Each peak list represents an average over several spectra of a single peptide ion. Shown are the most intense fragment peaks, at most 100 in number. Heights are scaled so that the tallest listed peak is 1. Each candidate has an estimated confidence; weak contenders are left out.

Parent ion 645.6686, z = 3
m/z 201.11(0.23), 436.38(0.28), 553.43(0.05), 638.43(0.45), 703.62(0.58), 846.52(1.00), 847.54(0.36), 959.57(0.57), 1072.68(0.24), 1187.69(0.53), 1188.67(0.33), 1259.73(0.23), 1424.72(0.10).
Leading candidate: EASAGNFADLLAHSDGL[Label:13C(6)]IK
Confidence: 90%
Calculated monoisotopic mass: 1933.9841 Da
From protein: Glutaredoxin 2 (grxB, P0AC59)
Protein positions: 127-145
Order taken from the database: E1-A2, S3-N6, F7-A8, A12-H13, S14-D15, G16-K19
Peaks accounted for:
201.11  b(2)
436.38  y(4)
638.43  y(6)
703.62  y(13)++
846.52  y(8)
847.54  y(8) isotope
959.57  y(9)
1072.68  y(10)
1187.69  y(11)
1188.67  y(11) isotope

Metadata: The sample derives from Escherichia coli. Acquired with HCD fragmentation. Fragment m/z values are accurate only to about 0.5.